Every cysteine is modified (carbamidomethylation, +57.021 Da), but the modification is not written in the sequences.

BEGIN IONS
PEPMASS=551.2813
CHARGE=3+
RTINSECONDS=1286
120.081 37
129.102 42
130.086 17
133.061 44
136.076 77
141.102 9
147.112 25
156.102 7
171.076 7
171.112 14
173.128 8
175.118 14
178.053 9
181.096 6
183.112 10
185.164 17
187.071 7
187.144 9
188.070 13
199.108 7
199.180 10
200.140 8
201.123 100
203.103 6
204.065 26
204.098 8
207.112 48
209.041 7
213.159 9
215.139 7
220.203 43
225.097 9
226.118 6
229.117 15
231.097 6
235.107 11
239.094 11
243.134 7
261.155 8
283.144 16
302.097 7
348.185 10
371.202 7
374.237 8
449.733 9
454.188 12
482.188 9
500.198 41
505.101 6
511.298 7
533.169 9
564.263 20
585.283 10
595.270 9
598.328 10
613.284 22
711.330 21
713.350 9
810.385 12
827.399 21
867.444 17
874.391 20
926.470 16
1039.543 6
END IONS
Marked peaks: y1 +K 147.112, y3 +NL 374.237, y4 +H 511.298, y5 +S 598.328, y6 +D 713.350, y7 +N 827.399, y8 +V 926.470, y9 +I 1039.543, b2 +PT 199.108, b5 +EGD 500.198, b6 +I 613.284, y1-H2O 129.102, y1-NH3 130.086, y7-NH3 810.385, b2-H2O 181.096, b5-H2O 482.188, b6-H2O 595.270, a2 171.112, a6 585.283, int. EGD 302.097
Call: PTEGDIIVNDSHNLK
Conf.: 99%
Close rivals: none
Modifications: none; Formula: C70H114N20O26; Monoisotopic mass: 1650.8213 Da; Precursor error: +0.5 ppm; Protein: Multidrug resistance protein 1 (PF3D7_0523000, Q7K6A5); Taxon: Plasmodium falciparum; Neutral mass: 1650.822 Da; Termini: one end was not made by the enzyme

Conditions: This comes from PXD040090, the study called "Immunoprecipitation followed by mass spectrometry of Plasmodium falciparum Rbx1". The sample was prepared from Plasmodium falciparum 3D7. Experimental condition: treatment: Myc-Trap immunoprecipitation; extract: anti-Myc immunoprecipitate eluate. The proteins were cleaved with trypsin. Fragmentation: HCD; instrument: Q Exactive HF.